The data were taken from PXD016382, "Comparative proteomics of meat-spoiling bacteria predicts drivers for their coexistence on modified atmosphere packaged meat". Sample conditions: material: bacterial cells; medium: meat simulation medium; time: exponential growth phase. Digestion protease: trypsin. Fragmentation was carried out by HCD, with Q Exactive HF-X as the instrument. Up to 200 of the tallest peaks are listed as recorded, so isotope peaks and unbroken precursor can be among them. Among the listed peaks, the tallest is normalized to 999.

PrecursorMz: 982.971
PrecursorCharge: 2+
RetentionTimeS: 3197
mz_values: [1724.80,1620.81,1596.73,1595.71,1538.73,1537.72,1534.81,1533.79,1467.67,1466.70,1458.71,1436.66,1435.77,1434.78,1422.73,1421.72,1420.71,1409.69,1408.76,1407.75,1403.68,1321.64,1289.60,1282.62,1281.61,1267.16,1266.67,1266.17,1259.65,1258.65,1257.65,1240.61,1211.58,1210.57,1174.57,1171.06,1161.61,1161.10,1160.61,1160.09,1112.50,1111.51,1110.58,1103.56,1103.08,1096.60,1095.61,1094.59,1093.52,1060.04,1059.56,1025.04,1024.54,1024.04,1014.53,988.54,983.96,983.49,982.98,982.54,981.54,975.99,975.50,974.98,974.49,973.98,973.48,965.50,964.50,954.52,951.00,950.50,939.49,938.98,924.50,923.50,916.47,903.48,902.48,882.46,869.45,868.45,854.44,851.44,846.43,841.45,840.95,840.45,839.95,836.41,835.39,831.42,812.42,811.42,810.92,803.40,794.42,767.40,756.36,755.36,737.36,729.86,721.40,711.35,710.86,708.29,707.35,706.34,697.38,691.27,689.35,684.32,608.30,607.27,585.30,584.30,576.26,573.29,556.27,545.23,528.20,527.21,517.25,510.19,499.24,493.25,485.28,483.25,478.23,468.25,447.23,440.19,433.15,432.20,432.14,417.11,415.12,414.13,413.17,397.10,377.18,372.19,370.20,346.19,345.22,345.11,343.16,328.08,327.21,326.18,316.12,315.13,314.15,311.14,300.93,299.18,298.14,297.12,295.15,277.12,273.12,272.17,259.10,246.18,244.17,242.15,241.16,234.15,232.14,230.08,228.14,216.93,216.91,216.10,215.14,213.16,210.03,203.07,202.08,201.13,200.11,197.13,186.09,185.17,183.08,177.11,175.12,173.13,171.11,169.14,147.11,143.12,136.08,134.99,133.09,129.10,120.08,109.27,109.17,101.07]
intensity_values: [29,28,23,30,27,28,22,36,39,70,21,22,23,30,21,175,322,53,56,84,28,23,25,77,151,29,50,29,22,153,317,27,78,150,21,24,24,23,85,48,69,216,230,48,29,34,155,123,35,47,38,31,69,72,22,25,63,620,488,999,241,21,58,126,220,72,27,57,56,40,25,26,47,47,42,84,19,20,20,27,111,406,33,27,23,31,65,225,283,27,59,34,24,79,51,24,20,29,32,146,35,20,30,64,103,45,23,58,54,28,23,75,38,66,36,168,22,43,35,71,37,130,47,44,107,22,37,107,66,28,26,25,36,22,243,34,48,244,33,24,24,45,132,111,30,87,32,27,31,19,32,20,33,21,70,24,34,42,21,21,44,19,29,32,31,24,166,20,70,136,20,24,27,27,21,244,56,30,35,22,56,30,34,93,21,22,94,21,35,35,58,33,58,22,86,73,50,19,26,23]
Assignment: NDDSIYFELGNITHNGR
Reliability: 99%
Mods: none
Chemical formula: C84H125N25O30
Theoretical neutral mass: 1963.9024 Da
Share of listed intensity explained: 30%
Bonds covered: 14 of 16
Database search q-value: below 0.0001
Measured neutral mass: 1963.927 Da
Order not fixed by the main ion series: N1-D2, E8-L9
Interpreted peaks: 120.08 immonium F, 136.08 immonium Y, 175.12 y1, 202.08 a2, 230.08 b2, 232.14 y2, 328.08 b3-NH3, 345.11 b3, 346.19 y3, 414.13 b4-H2O, 432.14 b4, 433.15 b4 13C, 440.19 YFE internal, 447.23 FELG internal, 483.25 y4, 527.21 b5-H2O, 528.20 b5-NH3, 545.23 b5, 584.30 y5, 585.30 y5 13C, 691.27 b6-NH3, 697.38 y6, 708.29 b6, 710.86 y12++, 767.40 y13++, 810.92 y14++, 811.42 y7, 812.42 y7 13C, 868.45 y8, 869.45 y8 13C, 964.50 y9-NH3, 965.50 y9-NH3 13C, 1110.58 y10, 1240.61 y11-NH3, 1257.65 y11, 1258.65 y11 13C, 1259.65 y11 13C2, 1403.68 y12-NH3, 1420.71 y12, 1421.72 y12 13C, 1422.73 y12 13C2, 1533.79 y13, 1534.81 y13 13C